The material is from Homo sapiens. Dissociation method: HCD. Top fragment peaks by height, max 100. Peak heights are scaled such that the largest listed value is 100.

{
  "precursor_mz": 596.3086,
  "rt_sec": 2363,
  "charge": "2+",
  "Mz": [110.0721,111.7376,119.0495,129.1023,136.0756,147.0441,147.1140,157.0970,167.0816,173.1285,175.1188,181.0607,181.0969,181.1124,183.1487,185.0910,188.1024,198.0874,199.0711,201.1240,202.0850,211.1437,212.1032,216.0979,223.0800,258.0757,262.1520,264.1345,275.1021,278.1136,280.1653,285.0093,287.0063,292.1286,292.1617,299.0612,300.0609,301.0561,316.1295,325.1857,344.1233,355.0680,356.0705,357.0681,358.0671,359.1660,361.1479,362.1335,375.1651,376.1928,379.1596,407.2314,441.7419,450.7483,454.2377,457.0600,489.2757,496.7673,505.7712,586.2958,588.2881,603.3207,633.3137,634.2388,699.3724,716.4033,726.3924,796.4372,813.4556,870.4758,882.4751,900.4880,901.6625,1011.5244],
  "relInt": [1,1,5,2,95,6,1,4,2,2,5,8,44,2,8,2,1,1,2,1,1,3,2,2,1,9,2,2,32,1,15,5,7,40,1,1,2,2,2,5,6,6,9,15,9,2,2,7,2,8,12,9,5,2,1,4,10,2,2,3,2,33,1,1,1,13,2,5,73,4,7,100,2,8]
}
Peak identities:
900.4880: y8
136.0756: imm. Y
813.4556: y7
292.1286: b2
603.3207: y5
275.1021: b2-NH3
716.4033: y6
379.1596: b3
489.2757: y4
407.2314: y7++
1011.5244: y9-NH3
376.1928: y3
183.1487: internal PI-CO
362.1335: b3-NH3
882.4751: y8-H2O
441.7419: y8-H2O++
325.1857: internal PIN
175.1188: y1
796.4372: y7-NH3
157.0970: internal SP-CO
211.1437: internal PI
586.2958: y5-NH3
450.7483: y8++
185.0910: internal SP
505.7712: y9-H2O++
262.1520: y2
359.1660: y3-NH3
361.1479: b3-H2O
264.1345: a2
216.0979: internal QS
167.0816: internal SP-H2O
699.3724: y6-NH3
198.0874: internal QS-H2O
188.1024: internal QS-CO
Proposed peptide: YQSPINLNSR [99%]
Mods: none; Chemical formula: C51H82N16O17; Calculated monoisotopic mass: 1190.6044 Da; Mass error: -1.5 ppm; Backbone bonds with an ion: 8 of 9; Taxon: Homo sapiens; Precursor neutral mass: 1190.603 Da; Residues whose order the peaks leave open: Y1-Q2